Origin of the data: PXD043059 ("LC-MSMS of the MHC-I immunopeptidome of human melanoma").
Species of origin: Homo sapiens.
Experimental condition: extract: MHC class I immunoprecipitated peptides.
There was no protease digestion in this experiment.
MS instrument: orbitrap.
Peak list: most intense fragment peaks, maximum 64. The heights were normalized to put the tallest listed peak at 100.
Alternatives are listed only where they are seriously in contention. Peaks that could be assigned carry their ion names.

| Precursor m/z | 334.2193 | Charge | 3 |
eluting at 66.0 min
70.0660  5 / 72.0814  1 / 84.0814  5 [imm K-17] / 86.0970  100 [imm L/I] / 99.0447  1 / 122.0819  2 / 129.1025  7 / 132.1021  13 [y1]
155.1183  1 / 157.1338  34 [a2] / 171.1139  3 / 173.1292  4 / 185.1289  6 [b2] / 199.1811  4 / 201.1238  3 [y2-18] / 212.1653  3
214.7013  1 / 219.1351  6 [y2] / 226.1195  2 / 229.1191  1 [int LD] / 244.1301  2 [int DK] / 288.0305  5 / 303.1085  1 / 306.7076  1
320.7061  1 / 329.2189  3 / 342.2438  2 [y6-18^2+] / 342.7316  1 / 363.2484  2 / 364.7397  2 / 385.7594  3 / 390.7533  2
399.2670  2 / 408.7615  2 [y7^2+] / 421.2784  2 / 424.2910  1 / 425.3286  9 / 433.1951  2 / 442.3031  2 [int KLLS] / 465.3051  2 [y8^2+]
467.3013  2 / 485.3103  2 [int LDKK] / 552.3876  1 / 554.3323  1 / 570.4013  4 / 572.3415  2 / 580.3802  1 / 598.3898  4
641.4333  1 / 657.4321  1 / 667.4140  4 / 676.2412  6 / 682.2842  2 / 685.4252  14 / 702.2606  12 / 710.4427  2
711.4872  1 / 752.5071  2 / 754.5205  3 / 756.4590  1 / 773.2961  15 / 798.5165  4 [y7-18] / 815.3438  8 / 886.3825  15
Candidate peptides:
1) ALDKKLLSL, highly likely, 95%
Modifications: none; Chemical formula: C46H85N11O13; Calculated monoisotopic mass: 999.6328 Da; Precursor mass error: +3.2 ppm; Protein: Glutaminyl-peptide cyclotransferase (QPCT, Q16769); Residues: 173-181; Taxon: Homo sapiens; Order taken from the database: D3-L7